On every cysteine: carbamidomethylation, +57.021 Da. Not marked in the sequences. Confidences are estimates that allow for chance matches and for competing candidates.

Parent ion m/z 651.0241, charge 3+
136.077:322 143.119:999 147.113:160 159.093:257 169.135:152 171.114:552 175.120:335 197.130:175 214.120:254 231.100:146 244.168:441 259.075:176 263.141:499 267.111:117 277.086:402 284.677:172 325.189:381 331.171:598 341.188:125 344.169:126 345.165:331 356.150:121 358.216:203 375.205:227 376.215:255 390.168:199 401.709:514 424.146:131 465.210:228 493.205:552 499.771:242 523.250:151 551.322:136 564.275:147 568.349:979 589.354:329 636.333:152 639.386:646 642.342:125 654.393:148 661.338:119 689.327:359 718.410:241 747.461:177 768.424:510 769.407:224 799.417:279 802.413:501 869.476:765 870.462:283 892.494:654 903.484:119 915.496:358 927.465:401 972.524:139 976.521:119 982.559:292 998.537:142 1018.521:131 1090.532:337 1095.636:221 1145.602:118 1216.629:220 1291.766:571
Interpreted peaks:
ion	m/z
y1	175.12
imm W	159.09
y6	718.41
b10-NH3	1216.63
b6	747.46
y9	1018.52
y8	903.48
Peptide candidates:
1. LVHLQK[Formyl]WDGQETTLVR	very low
2. [Formyl]-LVHLQKWDGQETTLVR	very low
The doubt is over which residue is modified.

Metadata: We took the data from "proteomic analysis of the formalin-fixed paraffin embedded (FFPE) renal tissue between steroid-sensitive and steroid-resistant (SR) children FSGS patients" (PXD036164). The sample was prepared from Homo sapiens. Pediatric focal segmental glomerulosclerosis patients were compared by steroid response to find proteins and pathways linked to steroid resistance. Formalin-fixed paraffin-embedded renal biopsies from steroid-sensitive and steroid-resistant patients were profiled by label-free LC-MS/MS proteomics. Conditions of this sample: material: kidney biopsy, formalin-fixed paraffin-embedded; clinical group: focal segmental glomerulosclerosis (children). Digestion protease: trypsin. Data were collected with HCD fragmentation on Q Exactive HF.